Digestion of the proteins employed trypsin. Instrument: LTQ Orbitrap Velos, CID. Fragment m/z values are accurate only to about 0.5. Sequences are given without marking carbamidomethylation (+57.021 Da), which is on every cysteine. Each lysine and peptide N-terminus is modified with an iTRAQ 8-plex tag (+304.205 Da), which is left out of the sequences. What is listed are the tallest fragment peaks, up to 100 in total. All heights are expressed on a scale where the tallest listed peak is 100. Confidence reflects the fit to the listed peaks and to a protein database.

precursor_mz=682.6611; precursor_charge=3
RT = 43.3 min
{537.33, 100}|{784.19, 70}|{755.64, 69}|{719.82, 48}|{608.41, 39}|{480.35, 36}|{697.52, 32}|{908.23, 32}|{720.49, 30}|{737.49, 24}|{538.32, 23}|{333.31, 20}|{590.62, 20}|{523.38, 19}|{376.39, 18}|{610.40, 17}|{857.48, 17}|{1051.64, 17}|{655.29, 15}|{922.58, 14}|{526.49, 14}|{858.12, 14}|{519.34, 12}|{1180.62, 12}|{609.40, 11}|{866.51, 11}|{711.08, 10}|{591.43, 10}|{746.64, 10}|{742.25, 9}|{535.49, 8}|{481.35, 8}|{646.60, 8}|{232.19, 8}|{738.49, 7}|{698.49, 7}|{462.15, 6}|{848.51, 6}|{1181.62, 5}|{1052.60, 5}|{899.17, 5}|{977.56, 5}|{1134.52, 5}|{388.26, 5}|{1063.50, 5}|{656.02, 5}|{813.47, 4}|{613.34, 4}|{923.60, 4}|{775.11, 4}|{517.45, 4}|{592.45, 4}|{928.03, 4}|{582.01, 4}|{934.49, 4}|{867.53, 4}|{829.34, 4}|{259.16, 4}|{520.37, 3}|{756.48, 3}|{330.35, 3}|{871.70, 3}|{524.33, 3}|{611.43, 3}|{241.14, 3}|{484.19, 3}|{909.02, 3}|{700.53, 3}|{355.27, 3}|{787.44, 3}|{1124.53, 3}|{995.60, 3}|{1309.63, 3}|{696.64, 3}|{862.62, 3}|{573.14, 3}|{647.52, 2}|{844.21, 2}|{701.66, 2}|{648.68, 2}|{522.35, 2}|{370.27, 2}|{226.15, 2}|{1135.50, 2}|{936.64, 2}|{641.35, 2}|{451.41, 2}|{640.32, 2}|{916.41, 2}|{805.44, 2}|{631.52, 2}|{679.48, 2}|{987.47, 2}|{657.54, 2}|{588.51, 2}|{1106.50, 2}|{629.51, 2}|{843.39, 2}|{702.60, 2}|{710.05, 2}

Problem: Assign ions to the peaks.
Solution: 232.19 [y2 +GR] | 333.31 [y3 +T] | 480.35 [y4 +F] | 537.33 [y5 +G] | 608.41 [y6 +A] | 737.49 [y7 +E] | 866.51 [y8 +E] | 995.60 [y9 +E] | 1124.53 [y10 +E] | 376.39 [b1 +A] | 523.38 [b2 +F] | 610.40 [b3 +S] | 697.52 [b4 +S] | 922.58 [b6 +PQ] | 1051.64 [b7 +E] | 526.49 [b7^2] | 1180.62 [b8 +E] | 1309.63 [b9 +E] | 655.29 [b9^2] | 719.82 [b10^2 +E] | 755.64 [b11^2 +A] | 784.19 [b12^2 +G] | 857.48 [b13^2 +F] | 908.23 [b14^2 +T] | 519.34 [y5-18] | 679.48 [b4-18] | 711.08 [b10-18^2] | 746.64 [b11-18^2] | 481.35 [y4+i] | 524.33 [b2+i] | 538.32 [y5+i] | 609.40 [y6+i] | 611.43 [b3+i] | 698.49 [b4+i] | 738.49 [y7+i] | 867.53 [y8+i] | 923.60 [b6+i] | 1052.60 [b7+i] | 1181.62 [b8+i]

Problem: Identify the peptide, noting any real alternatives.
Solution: AFSSPQEEEEAGFTGR
Confidence in the match: 99%

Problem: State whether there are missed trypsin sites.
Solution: It has none.

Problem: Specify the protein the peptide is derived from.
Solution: Elongin-A (Eloa, Q63187, Rattus norvegicus), residues 512 to 527.